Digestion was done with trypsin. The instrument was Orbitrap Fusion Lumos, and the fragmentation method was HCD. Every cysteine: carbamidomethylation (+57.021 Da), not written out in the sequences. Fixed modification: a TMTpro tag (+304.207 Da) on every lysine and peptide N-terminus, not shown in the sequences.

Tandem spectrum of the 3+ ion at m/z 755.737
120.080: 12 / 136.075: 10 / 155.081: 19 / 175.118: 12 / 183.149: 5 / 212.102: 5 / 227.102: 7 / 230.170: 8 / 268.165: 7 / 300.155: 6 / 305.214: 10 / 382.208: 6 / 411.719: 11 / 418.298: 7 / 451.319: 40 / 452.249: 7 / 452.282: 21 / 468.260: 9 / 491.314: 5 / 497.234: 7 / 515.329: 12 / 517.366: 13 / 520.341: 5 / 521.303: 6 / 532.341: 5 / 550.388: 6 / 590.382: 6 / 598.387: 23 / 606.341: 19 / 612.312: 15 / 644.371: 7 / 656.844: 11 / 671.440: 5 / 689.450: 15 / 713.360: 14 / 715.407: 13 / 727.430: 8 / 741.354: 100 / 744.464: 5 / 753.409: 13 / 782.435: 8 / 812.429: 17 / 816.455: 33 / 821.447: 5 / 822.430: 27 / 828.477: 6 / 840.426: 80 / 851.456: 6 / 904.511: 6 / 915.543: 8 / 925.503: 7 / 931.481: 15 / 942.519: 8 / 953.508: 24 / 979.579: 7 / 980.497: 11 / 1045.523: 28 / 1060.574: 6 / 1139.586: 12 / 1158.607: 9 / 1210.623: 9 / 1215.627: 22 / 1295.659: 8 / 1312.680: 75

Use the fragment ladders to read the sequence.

The precursor is at m/z 755.737, its charge is 3+, and its neutral mass is 2264.189 Da.

Stepping through the y ions from the C-terminus, beginning from water plus a proton (19.018):
y1 175.118: +156.100 = R
y(n) 515.329: +340.211 = a gap of unknown composition
y(n) 644.371: +129.042 = E
y(n) 715.407: +71.036 = A
y(n) 816.455: +101.048 = T
y(n) 931.481: +115.026 = D
y(n) 1045.523: +114.042 = N
y(n) 1158.607: +113.084 = L/I
y(n) 1215.627: +57.020 = G
y(n) 1312.680: +97.053 = P
Subtract the last y ion from the whole peptide (MH+): 952.52 = a gap of unknown composition

b series | from N-terminus | start H+ (1.007):
b1 452.282: +451.275 = F with the terminal +304.21
b2 612.312: +160.030 = C(+57.02)
b3 741.354: +129.042 = E
b4 840.426: +99.072 = V
b5 953.508: +113.082 = L/I

Result: FCEVLPGLNDTAE<gap 340.211>R, incomplete where a mass is shown. L = Leu or Ile.

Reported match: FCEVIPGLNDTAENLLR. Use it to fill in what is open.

- NLL: calculated 340.211, observed 340.211
The whole peptide comes to 2264.180 Da, against 2264.189 measured.

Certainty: probable
Interpreted peaks:
175.118 y1
515.329 y4
644.371 y5
715.407 y6
816.455 y7
931.481 y8
1045.523 y9
1158.607 y10
1215.627 y11
1312.680 y12
656.844 y12^2+
452.282 b1
612.312 b2
741.354 b3
840.426 b4
953.508 b5
1295.659 y12-NH3
713.360 a3
812.429 a4
155.081 int PG
268.165 int IPG
382.208 int PGLN
497.234 int PGLND
120.080 imm F
305.214 cleaved tag